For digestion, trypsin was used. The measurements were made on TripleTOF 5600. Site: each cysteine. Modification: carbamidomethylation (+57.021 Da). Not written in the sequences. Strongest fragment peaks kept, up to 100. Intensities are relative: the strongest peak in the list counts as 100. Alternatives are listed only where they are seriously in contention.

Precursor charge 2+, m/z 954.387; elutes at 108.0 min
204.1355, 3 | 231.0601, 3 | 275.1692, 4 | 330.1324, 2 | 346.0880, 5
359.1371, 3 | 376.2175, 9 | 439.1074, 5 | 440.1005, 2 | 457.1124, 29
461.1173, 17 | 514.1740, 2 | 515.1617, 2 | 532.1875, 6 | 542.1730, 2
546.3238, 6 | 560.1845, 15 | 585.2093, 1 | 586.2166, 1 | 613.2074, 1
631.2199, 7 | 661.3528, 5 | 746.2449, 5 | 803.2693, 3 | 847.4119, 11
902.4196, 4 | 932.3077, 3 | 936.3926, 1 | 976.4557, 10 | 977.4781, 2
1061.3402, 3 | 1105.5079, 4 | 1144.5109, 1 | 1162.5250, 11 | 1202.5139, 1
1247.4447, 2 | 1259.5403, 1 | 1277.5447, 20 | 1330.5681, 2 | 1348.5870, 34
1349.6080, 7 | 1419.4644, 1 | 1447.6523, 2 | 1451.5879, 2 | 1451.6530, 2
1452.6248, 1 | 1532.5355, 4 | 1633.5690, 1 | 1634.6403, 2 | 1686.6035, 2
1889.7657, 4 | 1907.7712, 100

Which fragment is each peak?
204.1355 (y2) | 275.1692 (y3) | 376.2175 (y4) | 546.3238 (y6) | 661.3528 (y7) | 847.4119 (y9) | 976.4557 (y10) | 1105.5079 (y11) | 1162.5250 (y12) | 1277.5447 (y13) | 1348.5870 (y14) | 1447.6523 (y15) | 231.0601 (b2) | 346.0880 (b3) | 461.1173 (b4) | 560.1845 (b5) | 631.2199 (b6) | 746.2449 (b7) | 803.2693 (b8) | 932.3077 (b9) | 1061.3402 (b10) | 1419.4644 (b14) | 1532.5355 (b15) | 1633.5690 (b16) | 1144.5109 (y12-18) | 1259.5403 (y13-18) | 1330.5681 (y14-18) | 542.1730 (b5-18) | 613.2074 (b6-18) | 1686.6035 (b17-18) | 532.1875 (a5) | 1907.7712 (p)

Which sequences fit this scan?
* DDDDVADGEEGEDGLTAGK, probability 99%

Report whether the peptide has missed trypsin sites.
No site was missed.

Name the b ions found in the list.
b2, b3, b4, b5, b6, b7, b8, b9, b10, b14, b15 and b16.

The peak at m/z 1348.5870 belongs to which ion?
m/z 1348.5870 is due to y14, that is, the last 14 residues (ADGEEGEDGLTAGK), charge 1+.

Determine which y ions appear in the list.
y2, y3, y4, y6, y7, y9, y10, y11, y12, y13, y14 and y15.